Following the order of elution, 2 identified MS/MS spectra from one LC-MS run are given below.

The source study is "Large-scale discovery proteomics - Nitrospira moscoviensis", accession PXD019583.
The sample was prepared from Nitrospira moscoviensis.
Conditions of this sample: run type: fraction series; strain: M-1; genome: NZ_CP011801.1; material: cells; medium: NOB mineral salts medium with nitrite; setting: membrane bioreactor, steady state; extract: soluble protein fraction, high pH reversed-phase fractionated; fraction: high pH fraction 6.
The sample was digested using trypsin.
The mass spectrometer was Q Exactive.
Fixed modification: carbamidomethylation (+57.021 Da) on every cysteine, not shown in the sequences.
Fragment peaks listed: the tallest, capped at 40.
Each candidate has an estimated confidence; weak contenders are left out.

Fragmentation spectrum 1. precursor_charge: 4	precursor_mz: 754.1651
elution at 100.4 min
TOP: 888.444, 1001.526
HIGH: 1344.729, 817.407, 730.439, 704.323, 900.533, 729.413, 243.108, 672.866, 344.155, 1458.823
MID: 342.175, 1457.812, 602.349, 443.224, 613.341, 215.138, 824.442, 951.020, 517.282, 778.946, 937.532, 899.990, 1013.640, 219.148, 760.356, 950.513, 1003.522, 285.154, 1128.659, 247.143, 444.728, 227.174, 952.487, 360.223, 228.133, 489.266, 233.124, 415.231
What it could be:
#1 KAM[Oxidation]LEDIAILTGGQVISEDLGIKLENVK: very strong
Error: -3.4 ppm
Matched intensity: 87%
Bond coverage: 16 of 27
Protein match: Chaperonin GroEL (groEL, A0A0K2G9S5)
Location: 285-312
Species: Nitrospira moscoviensis
Fragment assignments: 215.138 internal-LT, 227.174 internal-IL, 228.133 internal-QV, 243.108 internal-GGQ, 285.154 internal-GQV, 342.175 internal-GGQV, 344.155 b6-NH3²⁺, 360.223 y3, 443.224 b4-NH3, 444.728 b8²⁺, 489.266 y4, 602.349 y5, 672.866 y12²⁺, 704.323 b6, 729.413 y13²⁺, 730.439 y6, 778.946 y14²⁺, 817.407 b7, 824.442 b8-CH4SO, 888.444 b8, 899.990 y17²⁺, 900.533 y8, 937.532 b9-CH4SO, 950.513 y18²⁺, 951.020 y18²⁺ isotope, 1001.526 b9, 1013.640 y9, 1128.659 y10, 1344.729 y12, 1457.812 y13, 1458.823 y13 isotope

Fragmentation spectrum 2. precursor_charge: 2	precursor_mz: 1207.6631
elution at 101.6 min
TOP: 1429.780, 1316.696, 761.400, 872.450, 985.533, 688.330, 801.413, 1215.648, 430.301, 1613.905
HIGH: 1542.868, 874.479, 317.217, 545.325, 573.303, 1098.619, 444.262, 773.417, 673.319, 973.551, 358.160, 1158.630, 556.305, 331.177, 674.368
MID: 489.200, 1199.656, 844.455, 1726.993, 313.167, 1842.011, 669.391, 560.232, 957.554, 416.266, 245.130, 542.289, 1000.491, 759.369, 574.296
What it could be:
#1 KAMLEDIAILTGGQVISEDLGIK: very strong
Error: -0.9 ppm
Matched intensity: 90%
Bond coverage: 17 of 22
Protein match: Chaperonin GroEL (groEL, A0A0K2G9S5)
Location: 285-307
Species: Nitrospira moscoviensis
Fragment assignments: 245.130 internal-ML, 313.167 b3-H2O, 317.217 y3, 331.177 b3, 358.160 internal-LED, 416.266 a4, 430.301 y4, 444.262 b4, 489.200 internal-MLED, 545.325 y5, 573.303 b5, 674.368 y6, 688.330 b6, 761.400 y7, 773.417 a7, 801.413 b7, 844.455 a8, 872.450 b8, 874.479 y8, 973.551 y9, 985.533 b9, 1098.619 b10, 1158.630 y11, 1199.656 b11, 1215.648 y12, 1316.696 y13, 1429.780 y14, 1542.868 y15, 1613.905 y16, 1726.993 y17, 1842.011 y18